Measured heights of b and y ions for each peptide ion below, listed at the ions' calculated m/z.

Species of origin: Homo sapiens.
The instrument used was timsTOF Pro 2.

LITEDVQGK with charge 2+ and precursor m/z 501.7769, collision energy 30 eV
1. mz 204.13 | abundance 184 | ion y2
2. mz 227.18 | abundance 125 | ion b2
3. mz 332.19 | abundance 594 | ion y3
4. mz 431.26 | abundance 702 | ion y4
5. mz 546.29 | abundance 676 | ion y5
6. mz 675.33 | abundance 483 | ion y6
7. mz 776.38 | abundance 999 | ion y7
8. mz 889.46 | abundance 236 | ion y8

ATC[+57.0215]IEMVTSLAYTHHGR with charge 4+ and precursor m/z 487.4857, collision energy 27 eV
1. mz 304.16 | abundance 504 | ion y5(2+)
2. mz 369.20 | abundance 373 | ion y3
3. mz 385.69 | abundance 999 | ion y6(2+)
4. mz 421.21 | abundance 646 | ion y7(2+)
5. mz 446.21 | abundance 434 | ion b4
6. mz 477.75 | abundance 848 | ion y8(2+)
7. mz 506.26 | abundance 272 | ion y4
8. mz 521.26 | abundance 838 | ion y9(2+)
9. mz 571.79 | abundance 272 | ion y10(2+)
10. mz 575.25 | abundance 504 | ion b5
11. mz 607.31 | abundance 111 | ion y5
12. mz 706.29 | abundance 303 | ion b6
13. mz 770.37 | abundance 878 | ion y6
14. mz 841.41 | abundance 717 | ion y7
15. mz 954.49 | abundance 444 | ion y8

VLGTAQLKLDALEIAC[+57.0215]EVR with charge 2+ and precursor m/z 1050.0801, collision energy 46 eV
1. mz 442.27 | abundance 584 | ion b5
2. mz 563.26 | abundance 189 | ion y4
3. mz 876.42 | abundance 999 | ion y7
4. mz 989.51 | abundance 377 | ion y8
5. mz 1110.65 | abundance 528 | ion b11
6. mz 1288.66 | abundance 471 | ion y11

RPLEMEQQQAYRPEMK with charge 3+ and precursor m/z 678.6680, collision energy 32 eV
1. mz 278.15 | abundance 275 | ion y2
2. mz 367.25 | abundance 152 | ion b3
3. mz 378.69 | abundance 386 | ion b6(2+)
4. mz 407.20 | abundance 158 | ion y3
5. mz 442.72 | abundance 304 | ion b7(2+)
6. mz 447.73 | abundance 642 | ion y7(2+)
7. mz 496.29 | abundance 999 | ion b4
8. mz 504.25 | abundance 310 | ion y4
9. mz 506.75 | abundance 140 | ion b8(2+)
10. mz 511.76 | abundance 251 | ion y8(2+)
11. mz 570.78 | abundance 397 | ion b9(2+)
12. mz 575.79 | abundance 719 | ion y9(2+)
13. mz 606.30 | abundance 251 | ion b10(2+)
14. mz 627.33 | abundance 485 | ion b5
15. mz 639.82 | abundance 117 | ion y10(2+)
16. mz 660.35 | abundance 64 | ion y5
17. mz 756.37 | abundance 543 | ion b6
18. mz 765.88 | abundance 333 | ion b12(2+)
19. mz 769.86 | abundance 304 | ion y12(2+)
20. mz 814.40 | abundance 327 | ion b13(2+)
21. mz 823.41 | abundance 187 | ion y6
22. mz 878.93 | abundance 245 | ion b14(2+)
23. mz 884.43 | abundance 64 | ion b7
24. mz 894.45 | abundance 421 | ion y7
25. mz 939.45 | abundance 210 | ion y15(2+)
26. mz 944.45 | abundance 350 | ion b15(2+)
27. mz 1012.49 | abundance 584 | ion b8
28. mz 1022.51 | abundance 368 | ion y8
29. mz 1140.55 | abundance 555 | ion b9
30. mz 1150.57 | abundance 146 | ion y9
31. mz 1278.63 | abundance 210 | ion y10
32. mz 1374.65 | abundance 64 | ion b11

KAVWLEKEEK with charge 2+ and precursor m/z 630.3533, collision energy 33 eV
1. mz 299.21 | abundance 999 | ion b3
2. mz 405.20 | abundance 85 | ion y3
3. mz 485.29 | abundance 401 | ion b4
4. mz 533.29 | abundance 580 | ion y4
5. mz 598.37 | abundance 248 | ion b5
6. mz 662.34 | abundance 137 | ion y5
7. mz 775.42 | abundance 401 | ion y6
8. mz 961.50 | abundance 675 | ion y7
9. mz 984.55 | abundance 196 | ion b8
10. mz 1060.57 | abundance 222 | ion y8
11. mz 1113.59 | abundance 324 | ion b9
12. mz 1131.60 | abundance 350 | ion y9

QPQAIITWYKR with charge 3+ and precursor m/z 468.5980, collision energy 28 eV
1. mz 303.21 | abundance 169 | ion y2
2. mz 377.21 | abundance 584 | ion y5(2+)
3. mz 466.28 | abundance 830 | ion y3
4. mz 652.36 | abundance 999 | ion y4
5. mz 753.40 | abundance 376 | ion y5
6. mz 866.49 | abundance 130 | ion y6
7. mz 979.57 | abundance 337 | ion y7